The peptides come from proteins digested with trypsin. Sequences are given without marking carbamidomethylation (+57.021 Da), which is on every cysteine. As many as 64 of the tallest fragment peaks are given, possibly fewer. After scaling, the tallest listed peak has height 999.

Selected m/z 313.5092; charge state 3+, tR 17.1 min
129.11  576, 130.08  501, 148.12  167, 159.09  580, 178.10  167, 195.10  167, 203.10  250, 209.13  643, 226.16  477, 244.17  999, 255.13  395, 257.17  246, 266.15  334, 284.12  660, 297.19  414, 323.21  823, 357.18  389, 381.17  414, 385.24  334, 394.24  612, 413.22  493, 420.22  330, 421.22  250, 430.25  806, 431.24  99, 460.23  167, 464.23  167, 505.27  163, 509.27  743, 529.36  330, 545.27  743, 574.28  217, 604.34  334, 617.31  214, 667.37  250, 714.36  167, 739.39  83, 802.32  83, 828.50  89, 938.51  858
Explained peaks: 244.17 -> y2 +PK, 430.25 -> y3 +W, 545.27 -> y4 +D, 357.18 -> y6++ +PA, 226.16 -> b2 +KP, 323.21 -> b3 +P, 394.24 -> b4 +A, 509.27 -> b5 +D, 255.13 -> b5++, 130.08 -> y1-NH3, 413.22 -> y3-NH3, 209.13 -> b2-NH3, 938.51 -> parent, 266.15 -> int. PPA, 284.12 -> int. PAD, 381.17 -> int. PPAD, 159.09 -> immonium W
Sequence: KPPADWPK, 0.90
PTMs: none
Precursor error: +3.8 ppm
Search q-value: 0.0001
Residues the ladder does not order: K1-P2, P7-K8